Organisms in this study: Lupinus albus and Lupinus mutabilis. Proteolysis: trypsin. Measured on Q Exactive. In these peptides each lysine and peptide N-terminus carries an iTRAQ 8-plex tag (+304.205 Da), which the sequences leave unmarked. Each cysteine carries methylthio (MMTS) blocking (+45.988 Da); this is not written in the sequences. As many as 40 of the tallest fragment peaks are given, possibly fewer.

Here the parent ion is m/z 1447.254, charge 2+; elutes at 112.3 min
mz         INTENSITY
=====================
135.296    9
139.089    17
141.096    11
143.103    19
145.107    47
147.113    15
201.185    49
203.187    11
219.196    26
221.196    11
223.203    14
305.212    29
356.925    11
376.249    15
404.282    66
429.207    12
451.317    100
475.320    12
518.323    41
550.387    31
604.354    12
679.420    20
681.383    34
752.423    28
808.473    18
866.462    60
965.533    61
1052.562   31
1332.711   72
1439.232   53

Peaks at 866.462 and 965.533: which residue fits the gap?
The gap comes to 99.071. The residue that fits is valine (V), residue mass 99.068.

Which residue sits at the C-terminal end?
That is lysine (K).

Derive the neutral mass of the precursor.
2892.493 Da, which is the difference m/z − 1.00728 multiplied by 2.

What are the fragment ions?
y1 (451.317), y9-NH3 (1332.711), b1 (404.282), b6 (965.533), b5 (866.462), b2 (518.323), b3 (681.383), y2 (550.387), b7 (1052.562), cleaved tag (305.212), b4 (752.423), y3 (679.420), y4 (808.473)

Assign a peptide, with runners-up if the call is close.
VNYANVSTNNYALDEIEEVK
Match probability: 99%

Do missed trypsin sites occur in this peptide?
There are none.

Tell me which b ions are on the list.
b1, b2, b3, b4, b5, b6 and b7.

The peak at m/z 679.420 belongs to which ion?
m/z 679.420: y3, the last 3 residues (EVK), charge 1+.

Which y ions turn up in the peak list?
y1, y2, y3 and y4.